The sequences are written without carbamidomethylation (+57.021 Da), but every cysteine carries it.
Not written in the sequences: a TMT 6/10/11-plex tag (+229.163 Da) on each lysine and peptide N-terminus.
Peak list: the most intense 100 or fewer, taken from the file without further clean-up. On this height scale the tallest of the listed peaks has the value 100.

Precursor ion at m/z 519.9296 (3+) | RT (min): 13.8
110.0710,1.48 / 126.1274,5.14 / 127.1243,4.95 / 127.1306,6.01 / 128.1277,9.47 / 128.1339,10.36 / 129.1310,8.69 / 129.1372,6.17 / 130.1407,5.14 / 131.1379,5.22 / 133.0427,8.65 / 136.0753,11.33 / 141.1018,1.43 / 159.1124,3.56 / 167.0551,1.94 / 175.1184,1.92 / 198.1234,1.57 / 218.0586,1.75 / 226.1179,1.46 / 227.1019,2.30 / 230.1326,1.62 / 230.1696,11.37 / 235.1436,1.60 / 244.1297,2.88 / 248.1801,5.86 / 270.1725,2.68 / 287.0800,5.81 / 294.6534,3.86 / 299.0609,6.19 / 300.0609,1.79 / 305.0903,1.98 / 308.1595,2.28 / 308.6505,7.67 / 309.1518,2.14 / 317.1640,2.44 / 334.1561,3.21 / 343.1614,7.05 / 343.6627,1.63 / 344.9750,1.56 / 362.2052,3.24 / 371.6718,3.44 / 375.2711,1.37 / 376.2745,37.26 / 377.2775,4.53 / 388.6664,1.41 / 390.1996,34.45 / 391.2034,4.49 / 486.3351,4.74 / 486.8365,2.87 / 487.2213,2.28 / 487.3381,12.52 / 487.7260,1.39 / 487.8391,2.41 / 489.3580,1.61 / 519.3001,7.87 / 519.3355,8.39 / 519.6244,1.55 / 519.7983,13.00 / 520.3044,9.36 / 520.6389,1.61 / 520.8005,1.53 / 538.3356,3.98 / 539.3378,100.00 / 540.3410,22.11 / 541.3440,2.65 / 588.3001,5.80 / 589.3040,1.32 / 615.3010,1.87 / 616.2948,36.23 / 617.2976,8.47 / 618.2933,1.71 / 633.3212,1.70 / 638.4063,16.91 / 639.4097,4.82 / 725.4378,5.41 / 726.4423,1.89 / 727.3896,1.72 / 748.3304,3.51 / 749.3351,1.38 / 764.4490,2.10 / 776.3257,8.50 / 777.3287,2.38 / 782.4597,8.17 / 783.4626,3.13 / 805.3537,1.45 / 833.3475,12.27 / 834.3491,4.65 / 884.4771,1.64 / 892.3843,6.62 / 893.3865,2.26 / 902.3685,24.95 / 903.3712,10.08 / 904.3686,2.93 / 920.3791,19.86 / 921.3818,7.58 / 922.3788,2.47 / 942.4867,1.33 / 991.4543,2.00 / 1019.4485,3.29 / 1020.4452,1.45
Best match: CPECGSVYK, probability 99%
Chemical formula: C61[13C]8H110N14[15N]2O20S2
Calculated monoisotopic mass: 1556.7733 Da
Bonds covered: 7 of 8
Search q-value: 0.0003
Protein match: Cytochrome c oxidase subunit 4, mitochondrial (CTHT_0072400, G0SFW7)
Position in protein: 140-148
Protein's organism: Chaetomium thermophilum
Order taken from the database: P2-E3
Ion assignments: reporter (126.1274) | reporter (127.1243) | reporter (127.1306) | reporter (128.1277) | reporter (128.1339) | reporter (129.1310) | reporter (129.1372) | reporter (130.1407) | reporter (131.1379) | immonium C(cam) (133.0427) | immonium Y (136.0753) | internal-CG (218.0586) | internal-GSV-18 (226.1179) | internal-PE (227.1019) | whole tag (230.1696) | internal-GSV (244.1297) | y2^2 (270.1725) | internal-CGS-18 (287.0800) | internal-CGS (305.0903) | a1 (362.2052) | y1 (376.2745) | y1 M+1 (377.2775) | b1 (390.1996) | b1 M+1 (391.2034) | y2 (539.3378) | y2 M+1 (540.3410) | y2 M+2 (541.3440) | a3 (588.3001) | a3 M+1 (589.3040) | b3 (616.2948) | b3 M+1 (617.2976) | y3 (638.4063) | y3 M+1 (639.4097) | y4 (725.4378) | y4 M+1 (726.4423) | a4 (748.3304) | a4 M+1 (749.3351) | y5-18 (764.4490) | b4 (776.3257) | b4 M+1 (777.3287) | y5 (782.4597) | y5 M+1 (783.4626) | a5 (805.3537) | b5 (833.3475) | b5 M+1 (834.3491) | a6 (892.3843) | a6 M+1 (893.3865) | b6-18 (902.3685) | b6-18 M+1 (903.3712) | b6-18 M+2 (904.3686) | b6 (920.3791) | b6 M+1 (921.3818) | b6 M+2 (922.3788) | y6 (942.4867) | a7 (991.4543) | b7 (1019.4485) | b7 M+1 (1020.4452)

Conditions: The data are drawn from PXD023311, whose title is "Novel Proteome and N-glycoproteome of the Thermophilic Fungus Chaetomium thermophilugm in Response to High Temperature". Source species: Thermochaetoides thermophila. The sample: strain: CGMCC 3.17990; material: mycelium; medium: CCM medium; time: 3 days growth; temperature: 30, 50 and 55 °C mixed in one TMT set; fraction: 18. Protease: trypsin. Instrument: Q Exactive Plus, HCD.